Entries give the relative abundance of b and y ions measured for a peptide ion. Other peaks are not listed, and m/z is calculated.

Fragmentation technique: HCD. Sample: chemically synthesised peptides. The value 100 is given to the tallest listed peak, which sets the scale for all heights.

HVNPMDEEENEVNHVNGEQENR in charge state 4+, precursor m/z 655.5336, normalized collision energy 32
MZ:175.119 abundance:9 ann:y_1
MZ:224.619 abundance:3 ann:b_4²⁺
MZ:237.135 abundance:22 ann:b_2
MZ:289.162 abundance:15 ann:y_2
MZ:290.139 abundance:3 ann:b_5²⁺
MZ:347.652 abundance:5 ann:b_6²⁺
MZ:351.178 abundance:100 ann:b_3
MZ:412.174 abundance:2 ann:b_7²⁺
MZ:418.204 abundance:9 ann:y_3
MZ:448.230 abundance:23 ann:b_4
MZ:541.752 abundance:18 ann:y_9²⁺
MZ:546.263 abundance:18 ann:y_4
MZ:579.271 abundance:27 ann:b_5
MZ:598.774 abundance:17 ann:y_10²⁺
MZ:648.308 abundance:22 ann:y_11²⁺
MZ:662.759 abundance:2 ann:b_11²⁺
MZ:675.306 abundance:4 ann:y_5
MZ:694.298 abundance:39 ann:b_6
MZ:712.829 abundance:16 ann:y_12²⁺
MZ:732.327 abundance:20 ann:y_6
MZ:769.851 abundance:33 ann:y_13²⁺
MZ:823.340 abundance:29 ann:b_7
MZ:834.372 abundance:22 ann:y_14²⁺
MZ:846.370 abundance:46 ann:y_7
MZ:898.893 abundance:10 ann:y_15²⁺
MZ:945.438 abundance:26 ann:y_8
MZ:952.383 abundance:16 ann:b_8
MZ:963.415 abundance:5 ann:y_16²⁺
MZ:1020.928 abundance:9 ann:y_17²⁺
MZ:1081.426 abundance:5 ann:b_9
MZ:1082.497 abundance:10 ann:y_9
MZ:1196.540 abundance:14 ann:y_10
MZ:1295.609 abundance:2 ann:y_11

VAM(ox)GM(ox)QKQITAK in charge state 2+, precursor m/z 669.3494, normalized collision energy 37
MZ:147.113 abundance:79 ann:y_1
MZ:171.113 abundance:60 ann:b_2
MZ:218.150 abundance:87 ann:y_2
MZ:318.148 abundance:27 ann:b_3
MZ:319.198 abundance:100 ann:y_3
MZ:432.282 abundance:12 ann:y_4
MZ:453.712 abundance:11 ann:b_8²⁺
MZ:510.779 abundance:14 ann:y_9²⁺
MZ:560.340 abundance:34 ann:y_5
MZ:584.297 abundance:31 ann:y_10²⁺
MZ:619.815 abundance:25 ann:y_11²⁺
MZ:688.435 abundance:33 ann:y_6
MZ:816.494 abundance:32 ann:y_7
MZ:1020.551 abundance:38 ann:y_9

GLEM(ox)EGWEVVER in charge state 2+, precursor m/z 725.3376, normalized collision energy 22
MZ:171.113 abundance:30 ann:b_2
MZ:175.119 abundance:29 ann:y_1
MZ:300.155 abundance:20 ann:b_3
MZ:304.162 abundance:73 ann:y_2
MZ:403.230 abundance:87 ann:y_3
MZ:447.191 abundance:33 ann:b_4
MZ:502.298 abundance:46 ann:y_4
MZ:575.763 abundance:43 ann:y_9²⁺
MZ:576.233 abundance:45 ann:b_5
MZ:631.341 abundance:66 ann:y_5
MZ:633.255 abundance:14 ann:b_6
MZ:640.285 abundance:89 ann:y_10²⁺
MZ:696.827 abundance:9 ann:y_11²⁺
MZ:817.420 abundance:36 ann:y_6
MZ:819.334 abundance:18 ann:b_7
MZ:874.442 abundance:100 ann:y_7
MZ:948.377 abundance:12 ann:b_8
MZ:1003.484 abundance:66 ann:y_8
MZ:1047.445 abundance:33 ann:b_9
MZ:1146.514 abundance:22 ann:b_10
MZ:1150.520 abundance:29 ann:y_9
MZ:1275.556 abundance:6 ann:b_11
MZ:1279.562 abundance:16 ann:y_10

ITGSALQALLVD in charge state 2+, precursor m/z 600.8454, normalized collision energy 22
MZ:134.045 abundance:8 ann:y_1
MZ:215.139 abundance:12 ann:b_2
MZ:233.113 abundance:70 ann:y_2
MZ:346.197 abundance:16 ann:y_3
MZ:430.230 abundance:6 ann:b_5
MZ:459.281 abundance:5 ann:y_4
MZ:530.318 abundance:5 ann:y_5
MZ:543.314 abundance:7 ann:b_6
MZ:658.377 abundance:6 ann:y_6
MZ:671.372 abundance:9 ann:b_7
MZ:742.409 abundance:19 ann:b_8
MZ:855.493 abundance:68 ann:b_9
MZ:968.578 abundance:100 ann:b_10
MZ:1067.646 abundance:4 ann:b_11

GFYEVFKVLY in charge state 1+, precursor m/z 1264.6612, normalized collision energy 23
MZ:522.329 abundance:15 ann:y_4
MZ:596.271 abundance:22 ann:b_5
MZ:669.397 abundance:10 ann:y_5
MZ:743.340 abundance:30 ann:b_6
MZ:871.435 abundance:17 ann:b_7
MZ:970.503 abundance:100 ann:b_8
MZ:1083.587 abundance:38 ann:b_9

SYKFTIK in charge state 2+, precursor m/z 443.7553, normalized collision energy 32
MZ:147.113 abundance:62 ann:y_1
MZ:251.103 abundance:13 ann:b_2
MZ:260.197 abundance:21 ann:y_2
MZ:314.160 abundance:1 ann:b_5²⁺
MZ:318.708 abundance:11 ann:y_5²⁺
MZ:361.245 abundance:25 ann:y_3
MZ:379.198 abundance:5 ann:b_3
MZ:400.239 abundance:24 ann:y_6²⁺
MZ:508.313 abundance:64 ann:y_4
MZ:526.266 abundance:10 ann:b_4
MZ:627.314 abundance:22 ann:b_5
MZ:636.408 abundance:100 ann:y_5
MZ:740.398 abundance:5 ann:b_6
MZ:799.471 abundance:7 ann:y_6

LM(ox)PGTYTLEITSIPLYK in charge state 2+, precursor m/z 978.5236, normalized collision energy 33
MZ:147.113 abundance:10 ann:y_1
MZ:261.127 abundance:26 ann:b_2
MZ:310.176 abundance:28 ann:y_2
MZ:423.260 abundance:2 ann:y_3
MZ:520.313 abundance:100 ann:y_4
MZ:720.429 abundance:8 ann:y_6
MZ:821.477 abundance:19 ann:y_7
MZ:848.464 abundance:18 ann:y_15²⁺
MZ:893.444 abundance:2 ann:b_8
MZ:934.561 abundance:16 ann:y_8
MZ:1063.603 abundance:15 ann:y_9
MZ:1176.688 abundance:9 ann:y_10
MZ:1277.735 abundance:10 ann:y_11
MZ:1440.798 abundance:3 ann:y_12
MZ:1695.920 abundance:5 ann:y_15

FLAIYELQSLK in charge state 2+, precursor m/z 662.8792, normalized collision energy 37
MZ:147.113 abundance:6 ann:y_1
MZ:260.197 abundance:2 ann:y_2
MZ:261.160 abundance:65 ann:b_2
MZ:332.197 abundance:100 ann:b_3
MZ:347.229 abundance:8 ann:y_3
MZ:359.211 abundance:5 ann:y_6²⁺
MZ:445.281 abundance:5 ann:b_4
MZ:475.287 abundance:19 ann:y_4
MZ:588.372 abundance:8 ann:y_5
MZ:717.414 abundance:5 ann:y_6
MZ:880.477 abundance:13 ann:y_7
MZ:993.562 abundance:6 ann:y_8
MZ:1064.599 abundance:7 ann:y_9
MZ:1177.683 abundance:1 ann:y_10